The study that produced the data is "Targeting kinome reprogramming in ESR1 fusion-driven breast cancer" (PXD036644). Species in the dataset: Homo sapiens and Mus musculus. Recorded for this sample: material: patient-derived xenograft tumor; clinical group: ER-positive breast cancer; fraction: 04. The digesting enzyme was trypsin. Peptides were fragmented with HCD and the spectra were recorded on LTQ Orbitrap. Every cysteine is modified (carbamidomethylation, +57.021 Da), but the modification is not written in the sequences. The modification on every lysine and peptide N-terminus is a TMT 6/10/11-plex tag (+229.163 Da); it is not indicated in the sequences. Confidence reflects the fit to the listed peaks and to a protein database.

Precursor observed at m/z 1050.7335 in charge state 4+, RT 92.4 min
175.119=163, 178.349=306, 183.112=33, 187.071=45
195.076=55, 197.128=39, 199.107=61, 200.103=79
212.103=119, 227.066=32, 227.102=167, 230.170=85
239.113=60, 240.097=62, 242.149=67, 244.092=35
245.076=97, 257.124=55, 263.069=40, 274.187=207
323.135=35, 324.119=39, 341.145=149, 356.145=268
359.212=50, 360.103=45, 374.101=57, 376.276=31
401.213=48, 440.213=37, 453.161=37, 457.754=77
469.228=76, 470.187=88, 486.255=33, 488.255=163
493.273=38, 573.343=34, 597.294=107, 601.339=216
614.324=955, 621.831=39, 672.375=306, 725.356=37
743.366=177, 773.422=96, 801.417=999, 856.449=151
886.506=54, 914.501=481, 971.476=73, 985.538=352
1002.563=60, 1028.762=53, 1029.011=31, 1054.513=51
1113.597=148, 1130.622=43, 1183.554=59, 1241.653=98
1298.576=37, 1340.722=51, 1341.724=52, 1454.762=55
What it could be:
* EELAELAQQVNPEEIQLGEDEDEDEM[+15.9949]DLEPNEVR | 0.99
Modified residues: oxidation on M26; Formula: C171[13C]4H276N43[15N]O73S; Monoisotopic mass: 4198.9063 Da; Precursor error: -0.3 ppm; Bonds covered: 17 of 33; Protein match: Pre-mRNA-splicing factor SYF1 (XAB2, Q9HCS7); Position in protein: 805-838; Taxon: Homo sapiens; Precursor neutral mass: 4198.905 Da
Labelled peaks: y1 (175.12), y2 (274.19), y5 (614.32), y6 (743.37), y7 (856.45), y8 (971.48), b1 (359.21), b2 (488.26), b3 (601.34), b4 (672.38), b5 (801.42), b6 (914.50), b7 (985.54), b8 (1113.60), b9 (1241.65), b10 (1340.72), b11 (1454.76), y5-NH3 (597.29), y6-H2O (725.36), y9-CH4SO (1054.51), y10-CH4SO (1183.55), y11-CH4SO (1298.58), a3 (573.34), a5 (773.42), a6 (886.51), int. GE (187.07), int. PE-CO (199.11), int. AQ (200.10), int. NP (212.10), int. ED-H2O (227.07), int. PE (227.10), int. IQ (242.15), int. NE (244.09), int. ED (245.08), int. QQ (257.12), int. M[+15.9949]D (263.07), int. NPE-H2O (323.14), int. NPE (341.15), int. PEE (356.15), int. DED (360.10), int. VNPE (440.21), int. PEEI (469.23), int. NPEE (470.19), intact tag (230.17), b10 isotope (1341.72)